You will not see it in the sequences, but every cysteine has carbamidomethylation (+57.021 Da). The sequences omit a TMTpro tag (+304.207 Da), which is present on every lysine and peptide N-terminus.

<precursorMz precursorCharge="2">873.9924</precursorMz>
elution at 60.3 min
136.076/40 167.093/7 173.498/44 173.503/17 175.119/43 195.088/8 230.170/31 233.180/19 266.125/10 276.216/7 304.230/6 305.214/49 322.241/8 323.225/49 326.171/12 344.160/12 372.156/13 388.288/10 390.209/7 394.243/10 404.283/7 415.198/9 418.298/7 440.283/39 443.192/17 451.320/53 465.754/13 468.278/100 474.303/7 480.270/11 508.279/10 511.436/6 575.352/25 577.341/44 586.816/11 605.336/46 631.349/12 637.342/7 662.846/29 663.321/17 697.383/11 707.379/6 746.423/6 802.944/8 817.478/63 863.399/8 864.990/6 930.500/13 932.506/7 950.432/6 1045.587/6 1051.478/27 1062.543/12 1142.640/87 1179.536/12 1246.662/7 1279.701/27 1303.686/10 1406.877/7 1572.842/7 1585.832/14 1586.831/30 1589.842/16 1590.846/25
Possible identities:
  YHPIDIETSVIR (99%)
Modifications: only the fixed ones
Chemical formula: C73[13C]7H128N18[15N]2O23
Calculated mass: 1745.9637 Da
Precursor mass error: +3.8 ppm
Cleavages seen: 8 of 11
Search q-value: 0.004
Order taken from the database: I6-E7, S9-I11
Fragment annotation:
175.119,y1 +R
474.303,y4 +SVI
575.352,y5 +T
817.478,y7 +IE
932.506,y8 +D
1045.587,y9 +I
1142.640,y10 +P
1279.701,y11 +H
468.278,b1 +Y
605.336,b2 +H
930.500,b5 +PID
586.816,b7^2 +IE
637.342,b8^2 +T
631.349,y11-H2O^2
440.283,a1
577.341,a2
864.990,precursor-H2O^2
326.171,int(PID)
136.076,Imm-Y
305.214,whole tag

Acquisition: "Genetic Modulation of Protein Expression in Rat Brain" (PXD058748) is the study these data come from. Sampled organism(s): Rattus norvegicus. Sample details: material: whole brain. The proteins were cleaved with trypsin. The instrument in this experiment was Orbitrap Fusion; ions were fragmented by HCD.